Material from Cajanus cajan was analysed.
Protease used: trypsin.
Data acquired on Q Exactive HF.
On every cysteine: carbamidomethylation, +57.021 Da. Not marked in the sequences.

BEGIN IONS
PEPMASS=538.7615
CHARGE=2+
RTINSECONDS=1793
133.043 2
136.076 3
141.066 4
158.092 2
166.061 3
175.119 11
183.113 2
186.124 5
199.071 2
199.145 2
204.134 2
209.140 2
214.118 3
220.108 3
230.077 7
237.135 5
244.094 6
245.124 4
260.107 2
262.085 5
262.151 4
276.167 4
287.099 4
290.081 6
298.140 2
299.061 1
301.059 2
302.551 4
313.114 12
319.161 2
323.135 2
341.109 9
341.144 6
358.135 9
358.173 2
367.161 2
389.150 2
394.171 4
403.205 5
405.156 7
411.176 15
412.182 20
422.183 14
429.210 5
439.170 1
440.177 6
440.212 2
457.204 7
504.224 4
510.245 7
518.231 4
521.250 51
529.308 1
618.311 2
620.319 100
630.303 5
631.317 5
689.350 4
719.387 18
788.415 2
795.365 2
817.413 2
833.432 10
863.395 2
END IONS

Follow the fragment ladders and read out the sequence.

The 2+ precursor ion, m/z 538.7615, has neutral mass 1075.508 Da.

Start at 19.018 (water plus a proton) and follow the y series from the C-terminus:
y1 175.119: +156.101 = R
y2 262.151: +87.032 = S
y3 422.183: +160.032 = C(+57.02)
y4 521.250: +99.067 = V
y5 620.319: +99.069 = V
y6 719.387: +99.068 = V
y7 833.432: +114.045 = N
Taking the last y ion from MH+ leaves 243.08 = a gap that fits D + Q, or E + N, or G + W (order open)

Beginning at a proton (1.007), read the b ions from the N-terminus:
b 244.094: +243.087 = a gap that fits D + Q, or E + N, or G + W (order open)
b 358.135: +114.041 = N
b 457.204: +99.069 = V

Combined: <243.087>NVVVCSR. These steps give only the mass of each gap.

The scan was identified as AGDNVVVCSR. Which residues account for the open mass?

243.087 = AGD (calculated 243.086)
Total: 1075.508 Da calculated, 1075.508 Da from the precursor.

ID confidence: 99%
Peak assignments: {"133.043": "immonium C(cam)", "158.092": "y1-17", "175.119": "y1", "186.124": "NV-28 internal", "199.145": "VV internal", "214.118": "NV internal", "230.077": "DN internal", "244.094": "b3", "245.124": "y2-17", "260.107": "VC internal", "262.151": "y2", "287.099": "GDN internal", "341.109": "b4-17", "358.135": "b4", "405.156": "y3-17", "422.183": "y3", "429.210": "a5", "440.177": "b5-17", "457.204": "b5", "504.224": "y4-17", "521.250": "y4", "620.319": "y5", "719.387": "y6", "833.432": "y7"}